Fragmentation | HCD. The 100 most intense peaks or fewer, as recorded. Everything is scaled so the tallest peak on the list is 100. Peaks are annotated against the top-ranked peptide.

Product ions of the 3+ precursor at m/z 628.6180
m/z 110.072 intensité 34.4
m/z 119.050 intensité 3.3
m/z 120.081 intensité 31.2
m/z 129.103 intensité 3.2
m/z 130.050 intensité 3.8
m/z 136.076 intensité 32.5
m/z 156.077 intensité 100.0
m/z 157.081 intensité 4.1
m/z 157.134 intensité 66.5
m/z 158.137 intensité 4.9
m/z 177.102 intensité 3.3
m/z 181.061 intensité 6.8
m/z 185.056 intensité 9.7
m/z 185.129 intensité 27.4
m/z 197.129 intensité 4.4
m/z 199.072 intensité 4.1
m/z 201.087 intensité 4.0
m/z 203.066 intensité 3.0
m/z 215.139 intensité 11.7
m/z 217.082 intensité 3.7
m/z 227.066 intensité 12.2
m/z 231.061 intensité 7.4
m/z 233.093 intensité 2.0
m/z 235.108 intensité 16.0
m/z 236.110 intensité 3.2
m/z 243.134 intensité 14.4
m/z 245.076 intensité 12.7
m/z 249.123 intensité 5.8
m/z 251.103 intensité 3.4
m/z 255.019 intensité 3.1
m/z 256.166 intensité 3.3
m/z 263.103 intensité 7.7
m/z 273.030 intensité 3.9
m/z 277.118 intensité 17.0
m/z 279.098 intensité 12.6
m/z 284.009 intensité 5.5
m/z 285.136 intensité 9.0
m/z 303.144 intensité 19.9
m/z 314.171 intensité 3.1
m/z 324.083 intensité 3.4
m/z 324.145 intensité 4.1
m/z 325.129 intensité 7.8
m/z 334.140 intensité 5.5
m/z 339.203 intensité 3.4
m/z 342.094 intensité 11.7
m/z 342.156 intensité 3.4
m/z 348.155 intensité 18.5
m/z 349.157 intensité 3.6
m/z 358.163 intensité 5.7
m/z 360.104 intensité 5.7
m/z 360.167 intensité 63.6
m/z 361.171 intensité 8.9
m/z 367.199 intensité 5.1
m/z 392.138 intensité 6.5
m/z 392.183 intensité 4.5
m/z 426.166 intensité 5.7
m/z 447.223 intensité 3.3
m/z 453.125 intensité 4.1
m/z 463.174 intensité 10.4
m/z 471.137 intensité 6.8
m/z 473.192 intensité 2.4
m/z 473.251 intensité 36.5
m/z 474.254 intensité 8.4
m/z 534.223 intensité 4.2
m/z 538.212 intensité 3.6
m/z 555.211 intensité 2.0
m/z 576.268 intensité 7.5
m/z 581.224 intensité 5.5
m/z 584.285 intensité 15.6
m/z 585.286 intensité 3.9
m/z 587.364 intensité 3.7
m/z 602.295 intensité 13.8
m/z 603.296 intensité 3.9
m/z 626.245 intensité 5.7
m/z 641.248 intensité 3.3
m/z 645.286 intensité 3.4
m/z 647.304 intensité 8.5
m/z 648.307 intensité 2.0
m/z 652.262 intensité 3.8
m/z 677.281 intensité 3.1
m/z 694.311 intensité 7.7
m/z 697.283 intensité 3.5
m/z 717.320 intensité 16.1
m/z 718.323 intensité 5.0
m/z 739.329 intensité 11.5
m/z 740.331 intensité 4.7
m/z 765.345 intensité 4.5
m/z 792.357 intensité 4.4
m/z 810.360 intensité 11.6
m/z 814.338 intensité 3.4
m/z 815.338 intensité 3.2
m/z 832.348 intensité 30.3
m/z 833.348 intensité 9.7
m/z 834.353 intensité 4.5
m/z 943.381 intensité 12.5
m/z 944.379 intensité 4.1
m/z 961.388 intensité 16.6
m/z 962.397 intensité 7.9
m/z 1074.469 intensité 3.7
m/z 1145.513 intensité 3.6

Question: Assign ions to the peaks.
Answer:
mz,ion
156.08,y1
303.14,y2
360.17,y3
473.25,y4
602.30,y5
717.32,y6
832.35,y7
961.39,y8
1074.47,y9
1145.51,y10
185.13,b2
739.33,b6
810.36,b7
285.14,y2-H2O
342.16,y3-H2O
584.29,y5-H2O
814.34,y7-H2O
943.38,y8-H2O
792.36,b7-H2O
157.13,a2
201.09,int(EA)
203.07,int(DD-CO)
215.14,int(LE-CO)
217.08,int(ED-CO)
227.07,int(ED-H2O)
231.06,int(DD)
235.11,int(DF-CO)
243.13,int(LE)
245.08,int(ED)
249.12,int(FE-CO)
251.10,int(YD-CO)
263.10,int(DF)
277.12,int(FE)
279.10,int(YD)
314.17,int(EAL)
342.09,int(EDD-H2O)
348.16,int(FEA)
358.16,int(LED)
360.10,int(EDD)
392.18,int(LYD)
426.17,int(YDF)
447.22,int(ELGF)
473.19,int(LEDD)
555.21,int(YDFE)
110.07,H immonium
120.08,F immonium
136.08,Y immonium
157.08,y1 13C
158.14,a2 13C
236.11,int(DF-CO) 13C
349.16,int(FEA) 13C
361.17,y3 13C
474.25,y4 13C
585.29,y5-H2O 13C
603.30,y5 13C
718.32,y6 13C
740.33,b6 13C
815.34,y7-H2O 13C
833.35,y7 13C
834.35,y7 13C2
944.38,y8-H2O 13C
962.40,y8 13C

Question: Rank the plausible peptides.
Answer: {"ALYDFEALEDDELGFH": "99%"}

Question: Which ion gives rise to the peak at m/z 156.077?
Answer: Identity of m/z 156.077: y1 - the last residue (H), charge 1+.

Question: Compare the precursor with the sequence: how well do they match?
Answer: The m/z should be 628.6160 in theory, so the error is +3.2 ppm.

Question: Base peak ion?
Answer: At m/z 156.077: y1, corresponding to the last residue (H), charge 1+.

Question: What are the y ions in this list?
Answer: y1, y2, y3, y4, y5, y6, y7, y8, y9 and y10.